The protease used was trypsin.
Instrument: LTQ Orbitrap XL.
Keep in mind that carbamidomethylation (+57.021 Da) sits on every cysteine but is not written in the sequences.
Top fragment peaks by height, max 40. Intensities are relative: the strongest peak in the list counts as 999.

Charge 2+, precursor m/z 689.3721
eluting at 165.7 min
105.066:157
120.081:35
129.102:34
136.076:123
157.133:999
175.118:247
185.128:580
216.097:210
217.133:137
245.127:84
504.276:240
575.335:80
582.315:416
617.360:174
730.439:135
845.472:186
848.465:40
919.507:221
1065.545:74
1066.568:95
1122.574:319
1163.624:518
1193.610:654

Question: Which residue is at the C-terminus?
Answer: The residue is arginine (R).

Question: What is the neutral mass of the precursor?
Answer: (m/z − 1.00728) × 2 = 1376.730 Da.

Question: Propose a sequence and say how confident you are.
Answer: AIAGGYDLITLDR
ID confidence: almost certain, 99%

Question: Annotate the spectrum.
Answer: 136.076 is imm. Y | 157.133 is a2 | 175.118 is y1 | 185.128 is b2 | 504.276 is y4 | 617.360 is y5 | 730.439 is y6 | 845.472 is y7 | 1065.545 is y9 | 1122.574 is y10 | 1193.610 is y11

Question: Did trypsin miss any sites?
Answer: The peptide contains none.

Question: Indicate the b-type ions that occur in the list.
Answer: b2.